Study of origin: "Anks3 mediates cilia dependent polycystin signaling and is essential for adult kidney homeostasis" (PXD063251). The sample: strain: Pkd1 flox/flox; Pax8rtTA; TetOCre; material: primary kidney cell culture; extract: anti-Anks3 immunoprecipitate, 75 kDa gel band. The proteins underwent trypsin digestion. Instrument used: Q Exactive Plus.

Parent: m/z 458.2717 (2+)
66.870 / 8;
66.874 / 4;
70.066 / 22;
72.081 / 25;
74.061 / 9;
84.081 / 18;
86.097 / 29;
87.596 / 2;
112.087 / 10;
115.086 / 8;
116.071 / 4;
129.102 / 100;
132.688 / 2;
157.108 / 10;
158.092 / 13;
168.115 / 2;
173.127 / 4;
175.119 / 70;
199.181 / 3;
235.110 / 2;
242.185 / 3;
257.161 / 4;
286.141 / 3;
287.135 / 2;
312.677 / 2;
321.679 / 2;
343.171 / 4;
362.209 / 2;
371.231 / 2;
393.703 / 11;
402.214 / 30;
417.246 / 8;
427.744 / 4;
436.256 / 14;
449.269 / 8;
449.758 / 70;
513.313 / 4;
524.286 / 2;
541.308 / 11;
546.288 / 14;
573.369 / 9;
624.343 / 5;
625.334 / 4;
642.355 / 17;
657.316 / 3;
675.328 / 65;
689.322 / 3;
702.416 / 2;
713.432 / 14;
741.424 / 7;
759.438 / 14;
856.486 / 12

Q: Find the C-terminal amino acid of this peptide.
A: Arginine [R].

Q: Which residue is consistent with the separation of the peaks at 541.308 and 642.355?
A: The gap amounts to 101.047; the matching residue is threonine (T) at residue mass 101.048.

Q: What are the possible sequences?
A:
* RGEVVTVR, high

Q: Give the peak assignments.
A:
72.081  immonium V
74.061  immonium T
112.087  immonium R-NH3
157.108  y(1)-H2O
158.092  y(1)-NH3
175.119  y(1)
257.161  y(2)-NH3
286.141  GEV internal
312.677  b(6)-H2O 2+
321.679  b(6) 2+
343.171  b(3)
362.209  b(7)-H2O 2+
449.269  precursor-H2O 2+
449.758  precursor-NH3 2+
513.313  a(5)
524.286  b(5)-NH3
541.308  b(5)
573.369  y(5)
624.343  b(6)-H2O
625.334  b(6)-NH3
642.355  b(6)
702.416  y(6)
713.432  a(7)
741.424  b(7)
759.438  y(7)
Apparently also in the isolation window: KIEELER (2+), giving b(2) 242.185, b(3) 371.231, y(3) 417.246, y(4) 546.288, y(5) 675.328